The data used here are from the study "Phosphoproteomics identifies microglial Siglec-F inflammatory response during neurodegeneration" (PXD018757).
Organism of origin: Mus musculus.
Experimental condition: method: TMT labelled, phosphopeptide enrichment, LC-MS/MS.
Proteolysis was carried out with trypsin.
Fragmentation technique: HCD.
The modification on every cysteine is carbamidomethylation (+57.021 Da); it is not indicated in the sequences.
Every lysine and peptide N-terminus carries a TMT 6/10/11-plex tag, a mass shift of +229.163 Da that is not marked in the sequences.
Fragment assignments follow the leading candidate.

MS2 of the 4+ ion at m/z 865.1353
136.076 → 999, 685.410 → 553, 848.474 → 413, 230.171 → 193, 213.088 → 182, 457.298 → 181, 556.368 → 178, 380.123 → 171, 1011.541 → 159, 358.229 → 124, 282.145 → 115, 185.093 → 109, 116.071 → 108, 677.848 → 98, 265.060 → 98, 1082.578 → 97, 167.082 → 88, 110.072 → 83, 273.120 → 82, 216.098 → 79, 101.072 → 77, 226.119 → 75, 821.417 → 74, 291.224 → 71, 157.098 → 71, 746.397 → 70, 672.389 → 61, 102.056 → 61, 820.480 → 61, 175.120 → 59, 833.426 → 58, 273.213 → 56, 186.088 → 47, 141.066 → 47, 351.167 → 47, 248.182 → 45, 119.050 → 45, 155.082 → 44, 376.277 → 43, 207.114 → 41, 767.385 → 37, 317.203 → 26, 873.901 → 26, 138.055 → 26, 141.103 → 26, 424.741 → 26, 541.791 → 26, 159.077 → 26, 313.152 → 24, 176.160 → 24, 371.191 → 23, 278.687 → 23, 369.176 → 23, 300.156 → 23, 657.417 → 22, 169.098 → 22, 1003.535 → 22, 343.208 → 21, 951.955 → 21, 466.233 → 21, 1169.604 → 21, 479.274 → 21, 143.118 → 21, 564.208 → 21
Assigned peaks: 136.076: Y immonium, 685.410: b4, 848.474: b5, 230.171: tag ion, 457.298: b2, 556.368: b3, 380.123: y3, 1011.541: b6, 358.229: b1, 282.145: y3-H3PO4, 185.093: y2-H3PO4, 116.071: y1, 265.060: y2-H2O, 1082.578: b7, 273.120: internal-SQG, 216.098: internal-SQ, 101.072: Q immonium, 226.119: internal-PGA, 102.056: E immonium, 820.480: a5, 186.088: internal-QG, 141.066: internal-AS-H2O, 155.082: internal-PG, 141.103: internal-AP-CO, 159.077: internal-AS, 369.176: y4-H3PO4, 657.417: a4, 169.098: internal-AP, 466.233: y5-H3PO4, 1169.604: b8, 479.274: internal-PGAPR, 564.208: y5
Call: QVVEYYASQGIS(+79.97)PGAPRPST(+79.97)PAM(+15.99)TPSPS(+79.97)P
Match probability: 0.30
Not ruled out: QVVEYYASQGIS(+79.97)PGAPRPSTPAM(+15.99)T(+79.97)PSPS(+79.97)P, 0.15; QVVEYYASQGISPGAPRPST(+79.97)PAM(+15.99)T(+79.97)PSPS(+79.97)P, 0.15; QVVEYYASQGIS(+79.97)PGAPRPS(+79.97)TPAM(+15.99)TPSPS(+79.97)P, 0.10
Neutral mass: 3456.512 Da